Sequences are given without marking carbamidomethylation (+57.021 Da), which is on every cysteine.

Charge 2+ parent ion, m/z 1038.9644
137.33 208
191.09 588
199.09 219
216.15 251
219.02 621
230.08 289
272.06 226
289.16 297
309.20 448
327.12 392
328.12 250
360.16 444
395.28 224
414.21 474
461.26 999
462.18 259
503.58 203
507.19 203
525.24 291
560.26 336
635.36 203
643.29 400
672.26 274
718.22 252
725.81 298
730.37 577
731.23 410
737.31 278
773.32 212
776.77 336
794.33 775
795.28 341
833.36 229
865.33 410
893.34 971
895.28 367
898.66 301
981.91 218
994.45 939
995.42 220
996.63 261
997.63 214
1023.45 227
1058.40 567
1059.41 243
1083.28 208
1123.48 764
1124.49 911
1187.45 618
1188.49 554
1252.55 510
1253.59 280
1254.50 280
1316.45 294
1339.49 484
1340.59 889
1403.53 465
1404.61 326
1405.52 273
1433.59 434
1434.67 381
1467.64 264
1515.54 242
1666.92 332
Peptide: AFEPTQSEETYSM[Oxidation]VTANR (confidence 99%)
Molecular formula: C87H133N23O34S
Matched peaks:
191.09,a2
219.02,b2
272.06,y2-NH3
289.16,y2
360.16,y3
461.26,y4
462.18,y4 iso1
560.26,y5
794.33,y7
795.28,y7 iso1
865.33,y15^2
1058.40,y9
1059.41,y9 iso1
1187.45,y10
1188.49,y10 iso1
1316.45,y11
1403.53,y12
1404.61,y12 iso1

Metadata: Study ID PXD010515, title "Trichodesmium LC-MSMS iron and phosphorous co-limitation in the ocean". The sample material stems from Trichodesmium erythraeum IMS101. Conditions of this sample: strain: IMS101. The protein sample was treated with trypsin for digestion. The data come from Orbitrap Fusion. Fragment tolerance: 0.5 m/z.